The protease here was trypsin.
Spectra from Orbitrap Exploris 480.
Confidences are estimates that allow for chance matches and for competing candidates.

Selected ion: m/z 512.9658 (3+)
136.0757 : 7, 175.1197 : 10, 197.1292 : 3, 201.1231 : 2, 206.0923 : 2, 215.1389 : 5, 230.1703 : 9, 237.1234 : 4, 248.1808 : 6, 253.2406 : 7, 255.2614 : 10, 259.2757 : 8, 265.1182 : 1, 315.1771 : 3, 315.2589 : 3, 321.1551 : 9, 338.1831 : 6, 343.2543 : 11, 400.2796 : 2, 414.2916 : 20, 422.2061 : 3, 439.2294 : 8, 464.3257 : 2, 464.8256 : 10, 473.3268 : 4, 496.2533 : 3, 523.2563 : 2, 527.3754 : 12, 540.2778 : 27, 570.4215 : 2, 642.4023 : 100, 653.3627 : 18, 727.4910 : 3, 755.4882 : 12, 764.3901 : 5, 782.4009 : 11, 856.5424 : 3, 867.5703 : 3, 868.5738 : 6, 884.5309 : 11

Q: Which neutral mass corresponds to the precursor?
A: Computed: 1535.876 Da. Method: (m/z − 1.00728) × 3.

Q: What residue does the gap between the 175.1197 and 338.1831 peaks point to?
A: The spacing comes out at 163.0634. That corresponds to tyrosine (Y), residue mass 163.0633.

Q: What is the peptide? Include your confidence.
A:
* [TMT6plex]-LALDIEITTYR (0.99)

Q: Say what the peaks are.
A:
immonium Y: 136.08
y1: 175.12
IT-H2O internal: 197.13
IT internal: 215.14
intact tag: 230.17
TY-CO internal: 237.12
TY internal: 265.12
a1: 315.26
y2-NH3: 321.16
y2: 338.18
b1: 343.25
b2: 414.29
y3-NH3: 422.21
y3: 439.23
y4-NH3: 523.26
b3: 527.38
y4: 540.28
b4: 642.40
y5: 653.36
a5: 727.49
b5: 755.49
y6-H2O: 764.39
y6: 782.40
b6: 884.53

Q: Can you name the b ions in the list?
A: b1, b2, b3, b4, b5 and b6.